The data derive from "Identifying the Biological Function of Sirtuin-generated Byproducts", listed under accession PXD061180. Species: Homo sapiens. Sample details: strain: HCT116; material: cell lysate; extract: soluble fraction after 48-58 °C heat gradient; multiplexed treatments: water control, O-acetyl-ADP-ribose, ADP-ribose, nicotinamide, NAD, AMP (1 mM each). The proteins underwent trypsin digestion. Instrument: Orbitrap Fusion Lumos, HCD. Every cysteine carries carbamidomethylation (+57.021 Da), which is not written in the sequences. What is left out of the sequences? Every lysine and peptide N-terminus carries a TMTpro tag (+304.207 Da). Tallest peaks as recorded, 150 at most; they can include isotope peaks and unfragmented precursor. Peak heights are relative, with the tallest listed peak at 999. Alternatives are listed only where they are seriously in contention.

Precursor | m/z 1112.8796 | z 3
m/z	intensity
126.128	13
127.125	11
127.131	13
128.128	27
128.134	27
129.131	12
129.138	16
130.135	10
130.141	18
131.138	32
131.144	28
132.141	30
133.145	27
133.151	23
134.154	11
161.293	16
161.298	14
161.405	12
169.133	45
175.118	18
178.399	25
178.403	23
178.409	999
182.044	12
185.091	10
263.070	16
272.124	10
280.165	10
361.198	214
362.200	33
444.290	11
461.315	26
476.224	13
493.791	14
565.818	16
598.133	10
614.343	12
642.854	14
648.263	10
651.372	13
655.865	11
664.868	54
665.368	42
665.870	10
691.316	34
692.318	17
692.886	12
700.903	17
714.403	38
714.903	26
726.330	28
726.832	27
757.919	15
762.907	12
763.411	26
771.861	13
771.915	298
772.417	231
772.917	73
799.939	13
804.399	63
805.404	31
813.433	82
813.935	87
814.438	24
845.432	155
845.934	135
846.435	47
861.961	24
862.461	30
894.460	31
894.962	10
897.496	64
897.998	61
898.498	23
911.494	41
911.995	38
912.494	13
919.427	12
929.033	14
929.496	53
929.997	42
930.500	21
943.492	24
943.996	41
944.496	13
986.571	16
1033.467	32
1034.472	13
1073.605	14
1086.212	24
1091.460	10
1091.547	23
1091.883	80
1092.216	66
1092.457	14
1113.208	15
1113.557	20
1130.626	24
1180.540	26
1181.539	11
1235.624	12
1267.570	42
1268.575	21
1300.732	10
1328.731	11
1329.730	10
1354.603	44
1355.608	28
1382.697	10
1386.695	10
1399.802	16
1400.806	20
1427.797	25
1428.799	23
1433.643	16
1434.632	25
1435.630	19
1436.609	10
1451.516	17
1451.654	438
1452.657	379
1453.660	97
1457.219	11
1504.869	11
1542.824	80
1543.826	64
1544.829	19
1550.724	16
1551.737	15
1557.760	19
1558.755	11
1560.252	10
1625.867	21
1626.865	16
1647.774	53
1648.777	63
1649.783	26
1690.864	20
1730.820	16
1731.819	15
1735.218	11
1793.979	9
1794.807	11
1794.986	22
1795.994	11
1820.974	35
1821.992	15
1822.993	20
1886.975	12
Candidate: RPLWESGPTVDM[Oxidation]PVPSSFNDISQDWR, probability 99%
Calculated mass: 3335.6206 Da
Explained intensity: 64%
Cleavages seen: 21 of 25
Organism: Homo sapiens
Observed mass: 3335.617 Da
Stretches of unproven order: P2-E5, S22-Q23
Fragment ions: tag reporter at 126.128, tag reporter at 127.125, tag reporter at 127.131, tag reporter at 128.128, tag reporter at 128.134, tag reporter at 129.131, tag reporter at 129.138, tag reporter at 130.135, tag reporter at 130.141, tag reporter at 131.138, tag reporter at 131.144, tag reporter at 132.141, tag reporter at 133.145, tag reporter at 133.151, tag reporter at 134.154, y1 at 175.118, PS internal at 185.091, DM[Oxidation] internal at 263.070, PSS internal at 272.124, y2 at 361.198, y2+i at 362.200, b1 at 461.315, y3 at 476.224, b5(2+) at 493.791, b7(2+) at 565.818, b8(2+) at 614.343, PSSFND internal at 648.263, b9-H2O(2+) at 655.865, b9(2+) at 664.868, b9(2+)+i at 665.368, b9(2+)+2i at 665.870, y5 at 691.316, y5+i at 692.318, b10(2+) at 714.403, b10(2+)+i at 714.903, y12(2+) at 726.330, y12(2+)+i at 726.832, b11-H2O(2+) at 762.907, b11(2+) at 771.915, b11(2+)+i at 772.417, b11(2+)+2i at 772.917, y6 at 804.399, y6+i at 805.404, b12(2+) at 845.432, b12(2+)+i at 845.934, b12(2+)+2i at 846.435, y7 at 919.427, b14(2+) at 943.492, b14(2+)+i at 943.996, b14(2+)+2i at 944.496, b5 at 986.571, y8 at 1033.467, y8+i at 1034.472, b6 at 1073.605, precursor-CH4SO(3+) at 1091.547, precursor-CH4SO(3+)+i at 1091.883, precursor-CH4SO(3+)+2i at 1092.216, b7 at 1130.626, y9 at 1180.540, y9+i at 1181.539, y10 at 1267.570, y10+i at 1268.575, a9 at 1300.732, b9 at 1328.731, b9+i at 1329.730, y11 at 1354.603, y11+i at 1355.608, a10 at 1399.802, a10+i at 1400.806, b10 at 1427.797, b10+i at 1428.799, y12-H2O at 1433.643, y12-NH3 at 1434.632, y12-NH3+i at 1435.630, y12 at 1451.654, y12+i at 1452.657, y12+2i at 1453.660, b11 at 1542.824, b11+i at 1543.826, b11+2i at 1544.829, y13 at 1550.724, y13+i at 1551.737, b12-CH4SO at 1625.867, b12-CH4SO+i at 1626.865, y14 at 1647.774, y14+i at 1648.777, y14+2i at 1649.783, y15-CH4SO at 1730.820, y15-CH4SO+i at 1731.819, y15 at 1794.807, b14-CH4SO at 1821.992, b14-CH4SO+i at 1822.993